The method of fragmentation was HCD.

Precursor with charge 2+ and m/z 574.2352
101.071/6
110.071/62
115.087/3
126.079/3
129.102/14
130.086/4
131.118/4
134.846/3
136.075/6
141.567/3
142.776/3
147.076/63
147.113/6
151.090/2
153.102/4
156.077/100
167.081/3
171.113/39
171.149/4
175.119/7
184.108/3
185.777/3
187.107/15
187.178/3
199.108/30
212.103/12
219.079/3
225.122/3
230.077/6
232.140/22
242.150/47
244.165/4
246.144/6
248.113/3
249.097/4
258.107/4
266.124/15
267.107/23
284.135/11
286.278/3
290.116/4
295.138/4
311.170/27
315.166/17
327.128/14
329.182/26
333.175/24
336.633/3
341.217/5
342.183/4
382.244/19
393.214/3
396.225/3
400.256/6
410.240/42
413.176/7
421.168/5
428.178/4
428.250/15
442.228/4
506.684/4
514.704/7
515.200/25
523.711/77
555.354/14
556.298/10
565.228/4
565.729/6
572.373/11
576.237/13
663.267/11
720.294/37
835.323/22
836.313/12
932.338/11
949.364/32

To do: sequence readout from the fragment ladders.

At charge 2+, a precursor m/z of 574.2352 gives a neutral mass of 1146.456 Da.

Reading from the C-terminal end, the y series starts at water plus a proton (19.018):
y1 156.077: +137.059 = H
y2 284.135: +128.058 = Q
y3 413.176: +129.041 = E
y4 576.237: +163.061 = Y
y5 663.267: +87.030 = S
y6 720.294: +57.027 = G
y7 835.323: +115.029 = D
y8 949.364: +114.041 = N
Gap from the last y ion to MH+: 198.10 = a gap, perhaps P + T

Reading from the N-terminal end, the b series starts at a proton (1.007):
b2 199.108: +198.101 = a gap, perhaps P + T
b4 428.178: +229.070 = a gap, perhaps D + N

The steps fix [198.101]NDGSYEQH, where a mass stands for residues that they leave open.

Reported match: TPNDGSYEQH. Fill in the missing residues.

198.101 Da is TP, whose residues add up to 198.100.
Calculated mass 1146.458 Da; observed 1146.456 Da.

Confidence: very strong, 99%
Interpreted peaks: 156.077 y1 | 523.711 y9(2+) | 110.071 immonium H | 171.113 a2 | 720.294 y6 | 949.364 y8 | 199.108 b2 | 515.200 y9-NH3(2+) | 267.107 y2-NH3 | 835.323 y7 | 266.124 y2-H2O | 327.128 PND internal | 576.237 y4 | 212.103 PN internal | 284.135 y2 | 932.338 y8-NH3 | 663.267 y5 | 413.176 y3 | 514.704 y9-H2O(2+) | 136.075 immonium Y | 230.077 ND internal | 101.071 immonium Q | 421.168 YEQ internal | 428.178 b4 | 565.228 precursor-H2O(2+) | 295.138 b3-H2O | 258.107 EQ internal | 184.108 PN-CO internal